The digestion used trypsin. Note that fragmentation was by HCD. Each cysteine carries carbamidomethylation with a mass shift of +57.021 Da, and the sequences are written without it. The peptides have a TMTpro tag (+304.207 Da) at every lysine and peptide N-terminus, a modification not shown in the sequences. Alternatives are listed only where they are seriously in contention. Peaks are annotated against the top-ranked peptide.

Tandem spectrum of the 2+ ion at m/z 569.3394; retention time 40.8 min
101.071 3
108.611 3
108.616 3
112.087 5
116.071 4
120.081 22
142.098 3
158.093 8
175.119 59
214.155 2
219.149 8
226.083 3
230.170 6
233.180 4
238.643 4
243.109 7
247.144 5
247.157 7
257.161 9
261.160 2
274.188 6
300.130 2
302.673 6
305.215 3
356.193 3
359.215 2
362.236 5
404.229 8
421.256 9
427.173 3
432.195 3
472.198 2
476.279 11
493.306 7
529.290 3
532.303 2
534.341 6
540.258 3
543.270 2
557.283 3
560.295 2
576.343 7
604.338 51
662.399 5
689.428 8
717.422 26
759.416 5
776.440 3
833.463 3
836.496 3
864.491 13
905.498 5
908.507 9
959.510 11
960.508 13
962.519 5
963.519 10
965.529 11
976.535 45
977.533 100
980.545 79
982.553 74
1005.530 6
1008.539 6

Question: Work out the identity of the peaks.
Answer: 175.119 y1 +R, 274.188 y2 +V, 421.256 y3 +F, 534.341 y4 +I, 662.399 y5 +Q, 776.440 y6 +N, 362.236 b1 +G, 476.279 b2 +N, 604.338 b3 +Q, 717.422 b4 +I, 864.491 b5 +F, 158.093 y1-NH3, 257.161 y2-NH3, 404.229 y3-NH3, 759.416 y6-NH3, 576.343 a3, 689.428 a4, 836.496 a5, 356.193 NQI internal, 101.071 imm. Q, 112.087 imm. R-NH3, 120.081 imm. F, 305.215 cleaved tag

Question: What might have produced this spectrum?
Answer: GNQIFVR (confidence 99%)

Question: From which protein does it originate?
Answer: Myelin expression factor 2 (MYEF2, Q9P2K5, Homo sapiens), residues 522 to 528.

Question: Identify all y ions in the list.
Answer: y1, y2, y3, y4, y5 and y6.

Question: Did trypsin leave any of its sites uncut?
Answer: No site was missed.